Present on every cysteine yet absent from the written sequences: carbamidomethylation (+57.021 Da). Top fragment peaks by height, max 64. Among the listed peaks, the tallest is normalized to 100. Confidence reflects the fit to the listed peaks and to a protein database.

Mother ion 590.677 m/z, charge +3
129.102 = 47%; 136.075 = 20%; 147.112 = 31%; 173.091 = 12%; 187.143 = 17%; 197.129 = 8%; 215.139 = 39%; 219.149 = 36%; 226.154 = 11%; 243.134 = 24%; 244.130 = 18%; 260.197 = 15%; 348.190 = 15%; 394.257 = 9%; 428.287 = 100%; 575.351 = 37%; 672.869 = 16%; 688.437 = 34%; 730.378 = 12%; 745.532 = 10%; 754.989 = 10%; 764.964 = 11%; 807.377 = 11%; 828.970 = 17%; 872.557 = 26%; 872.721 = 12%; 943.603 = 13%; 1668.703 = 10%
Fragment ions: [(147.112, "y1"), (260.197, "y2"), (428.287, "y4"), (575.351, "y5"), (688.437, "y6"), (872.557, "y8"), (943.603, "y9"), (828.970, "y15^2+"), (243.134, "b2"), (129.102, "y1-18"), (215.139, "a2"), (244.130, "DK internal")]
Best match: IENNDKLAALLFPALK (99%)
Mods: none; Molecular formula: C82H136N20O23; Calculated mass: 1769.0087 Da; Explained intensity: 65%; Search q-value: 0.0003; Species: Flavobacterium johnsoniae; Measured neutral mass: 1769.009 Da

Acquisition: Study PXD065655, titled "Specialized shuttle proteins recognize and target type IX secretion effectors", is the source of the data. Sample from Flavobacterium johnsoniae. Experimental condition: strain: CJ1827 (streptomycin-resistant derivative of ATCC 17061); material: cell lysate; medium: Casitone Yeast Extract (CYE); extract: anti-GFP co-immunoprecipitation after DSSO cross-linking. Proteins were digested with trypsin. The instrument in this experiment was Q Exactive Plus. Multiply charged fragments may be listed at their singly charged m/z, since the data were charge-deconvoluted.